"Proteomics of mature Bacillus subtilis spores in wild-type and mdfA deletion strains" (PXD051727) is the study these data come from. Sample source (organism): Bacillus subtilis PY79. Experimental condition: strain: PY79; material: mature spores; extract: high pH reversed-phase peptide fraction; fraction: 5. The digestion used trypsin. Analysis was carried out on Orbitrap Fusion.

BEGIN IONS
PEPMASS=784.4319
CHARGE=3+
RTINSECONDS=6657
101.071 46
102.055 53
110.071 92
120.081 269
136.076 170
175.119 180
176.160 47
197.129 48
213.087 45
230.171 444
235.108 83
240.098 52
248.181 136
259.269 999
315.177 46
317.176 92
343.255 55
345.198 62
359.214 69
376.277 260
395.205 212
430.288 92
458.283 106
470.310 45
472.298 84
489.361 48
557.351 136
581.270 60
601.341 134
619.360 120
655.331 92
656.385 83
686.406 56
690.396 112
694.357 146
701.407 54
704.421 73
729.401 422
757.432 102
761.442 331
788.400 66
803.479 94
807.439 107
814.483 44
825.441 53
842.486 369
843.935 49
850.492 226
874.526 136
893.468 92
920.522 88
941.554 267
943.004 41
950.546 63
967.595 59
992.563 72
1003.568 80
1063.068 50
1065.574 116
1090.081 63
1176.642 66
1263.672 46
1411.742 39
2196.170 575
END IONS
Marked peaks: 175.119 y1+, 395.205 y3+, 581.270 y5+, 694.357 y6+, 807.439 y7+, 920.522 y8+, 1176.642 y11+, 1263.672 y12+, 359.214 b1+, 472.298 b2+, 601.341 b3+, 729.401 b4+, 842.486 b5+, 941.554 b6+, 701.407 a4+, 101.071 Imm-Q, 102.055 Imm-E, 120.081 Imm-F, 136.076 Imm-Y, 230.171 tag ion
Hits:
* (+229.16)-EIEQLVFSGQAILLADGYR, probability 99%
Elemental formula: C104[13C]4H172N25[15N]O32
Calculated monoisotopic mass: 2350.2736 Da
Mass error: +0.1 ppm
Backbone bonds with an ion: 14 of 18
Organism: Bacillus subtilis
Measured neutral mass: 2350.274 Da
Residues the ladder does not order: G9-A11, A15-D16, G17-Y18